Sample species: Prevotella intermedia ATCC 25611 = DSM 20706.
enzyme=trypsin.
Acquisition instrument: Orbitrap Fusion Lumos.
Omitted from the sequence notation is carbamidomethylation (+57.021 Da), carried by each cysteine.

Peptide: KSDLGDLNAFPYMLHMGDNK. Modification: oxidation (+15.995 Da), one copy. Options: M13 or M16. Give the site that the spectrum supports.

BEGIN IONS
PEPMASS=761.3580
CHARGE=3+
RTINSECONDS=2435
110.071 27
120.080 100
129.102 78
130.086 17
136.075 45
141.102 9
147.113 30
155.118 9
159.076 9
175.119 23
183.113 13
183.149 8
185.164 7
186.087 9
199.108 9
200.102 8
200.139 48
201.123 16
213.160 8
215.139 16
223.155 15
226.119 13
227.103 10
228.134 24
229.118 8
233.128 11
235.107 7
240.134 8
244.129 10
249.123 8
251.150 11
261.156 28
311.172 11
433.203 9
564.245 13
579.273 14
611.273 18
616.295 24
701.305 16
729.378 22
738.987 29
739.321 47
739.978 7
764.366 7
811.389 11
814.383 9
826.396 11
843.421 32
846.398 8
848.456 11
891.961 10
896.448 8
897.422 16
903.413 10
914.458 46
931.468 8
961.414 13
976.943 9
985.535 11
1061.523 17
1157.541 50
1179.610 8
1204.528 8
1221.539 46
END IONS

The modified residue is M13: KSDLGDLNAFPYM[Oxidation]LHMGDNK. The ions y5 at 564.245, y6 at 701.305 and y7 at 814.383 fit M13 and not M16.

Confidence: confident, 99%
Explained peaks:
- 147.11: y1 +K
- 261.16: y2 +N
- 433.20: y4 +GD
- 564.25: y5 +M
- 701.31: y6 +H
- 814.38: y7 +L
- 961.41: y8 +M[Oxidation]
- 1221.54: y10 +PY
- 611.27: y10++
- 616.30: b6
- 729.38: b7 +L
- 843.42: b8 +N
- 914.46: b9 +A
- 1061.52: b10 +F
- 129.10: y1-H2O
- 130.09: y1-NH3
- 244.13: y2-NH3
- 897.42: y8-CH4SO
- 1157.54: y10-CH4SO
- 579.27: y10-CH4SO++
- 199.11: b2-NH3
- 826.40: b8-NH3
- 896.45: b9-H2O
- 186.09: internal-NA
- 200.14: internal-LN-CO
- 201.12: internal-DL-CO
- 223.16: internal-LH-CO
- 228.13: internal-LN
- 229.12: internal-DL
- 251.15: internal-LH
- 110.07: imm(H)
- 120.08: imm(F)
- 136.08: imm(Y)